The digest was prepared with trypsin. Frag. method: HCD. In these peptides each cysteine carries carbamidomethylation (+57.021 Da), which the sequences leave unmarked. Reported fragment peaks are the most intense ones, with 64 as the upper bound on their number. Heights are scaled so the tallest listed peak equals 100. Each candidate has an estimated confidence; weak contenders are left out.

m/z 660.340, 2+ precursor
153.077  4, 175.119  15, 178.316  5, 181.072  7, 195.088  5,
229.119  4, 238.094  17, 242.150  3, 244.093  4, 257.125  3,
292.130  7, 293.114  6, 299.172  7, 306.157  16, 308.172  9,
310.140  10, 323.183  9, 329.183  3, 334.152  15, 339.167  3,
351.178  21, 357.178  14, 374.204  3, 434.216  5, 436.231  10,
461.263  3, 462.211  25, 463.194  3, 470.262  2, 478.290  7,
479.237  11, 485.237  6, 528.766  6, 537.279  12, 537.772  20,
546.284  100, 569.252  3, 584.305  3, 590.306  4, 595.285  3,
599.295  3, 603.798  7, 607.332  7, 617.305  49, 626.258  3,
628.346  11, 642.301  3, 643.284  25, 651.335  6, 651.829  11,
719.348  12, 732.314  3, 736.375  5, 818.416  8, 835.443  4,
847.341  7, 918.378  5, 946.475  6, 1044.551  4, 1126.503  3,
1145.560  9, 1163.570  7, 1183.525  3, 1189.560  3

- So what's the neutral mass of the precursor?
  The m/z less the proton mass (1.00728), all multiplied by 2, is 1318.665 Da.

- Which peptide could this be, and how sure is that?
  LDQQVEEFRR
Match probability: 0.99

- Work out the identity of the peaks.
    175.119 y1
  229.119 b2
  244.093 internal DQ
  257.125 internal QQ
  329.183 a3
  339.167 b3-H2O
  357.178 b3
  461.263 y3-NH3
  478.290 y3
  485.237 b4
  537.279 y8-H2O^2+
  537.772 y8-NH3^2+
  546.284 y8^2+
  584.305 b5
  590.306 y4-NH3
  595.285 y9-NH3^2+
  603.798 y9^2+
  607.332 y4
  651.335 precursor-H2O^2+
  651.829 precursor-NH3^2+
  719.348 y5-NH3
  736.375 y5
  818.416 y6-NH3
  835.443 y6
  946.475 y7-NH3
  1145.560 b9
  1189.560 y9-NH3

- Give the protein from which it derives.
  Apolipoprotein A-IV (APOA4, P06727), residues 296 to 305.

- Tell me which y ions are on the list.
  y1, y3, y4, y5, y6, y8 and y9.

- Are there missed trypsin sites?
  1 (after R9).